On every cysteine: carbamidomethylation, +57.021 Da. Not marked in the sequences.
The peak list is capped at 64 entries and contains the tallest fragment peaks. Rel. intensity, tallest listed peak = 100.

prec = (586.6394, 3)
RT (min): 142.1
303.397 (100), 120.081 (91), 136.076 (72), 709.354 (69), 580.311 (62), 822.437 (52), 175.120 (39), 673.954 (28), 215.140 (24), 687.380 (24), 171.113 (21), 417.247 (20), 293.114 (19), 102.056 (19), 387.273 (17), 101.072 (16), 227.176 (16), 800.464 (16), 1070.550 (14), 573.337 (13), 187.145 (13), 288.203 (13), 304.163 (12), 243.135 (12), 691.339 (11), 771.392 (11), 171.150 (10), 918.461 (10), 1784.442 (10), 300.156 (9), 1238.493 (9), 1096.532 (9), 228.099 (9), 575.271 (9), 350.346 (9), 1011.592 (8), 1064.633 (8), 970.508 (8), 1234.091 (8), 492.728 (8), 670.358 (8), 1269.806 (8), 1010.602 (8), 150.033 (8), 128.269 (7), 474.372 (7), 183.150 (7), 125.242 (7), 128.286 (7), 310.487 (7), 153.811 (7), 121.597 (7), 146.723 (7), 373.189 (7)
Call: LTGSTLDTFLEYIER (confident, 99%)
Formula: C79H124N18O27
Theoretical neutral mass: 1756.8883 Da
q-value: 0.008
Neutral mass: 1756.896 Da
Order not fixed by the main ion series: L1-T2, G3-D7, T8-F9
Identified fragments: {"102.056": "imm E", "120.081": "imm F", "136.076": "imm Y", "175.120": "y1", "187.145": "a2", "215.140": "b2", "243.135": "LE internal", "293.114": "EY internal", "304.163": "y2", "417.247": "y3", "580.311": "y4", "691.339": "y5-H2O", "709.354": "y5", "771.392": "b8-H2O", "822.437": "y6", "918.461": "b9-H2O", "1070.550": "y8"}

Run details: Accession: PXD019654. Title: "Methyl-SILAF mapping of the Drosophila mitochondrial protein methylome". Sample origin: Drosophila melanogaster. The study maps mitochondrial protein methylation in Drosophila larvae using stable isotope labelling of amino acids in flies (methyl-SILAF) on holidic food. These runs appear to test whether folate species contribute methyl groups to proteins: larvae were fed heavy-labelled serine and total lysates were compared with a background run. Enzyme used for proteolysis: trypsin. The method of fragmentation was HCD.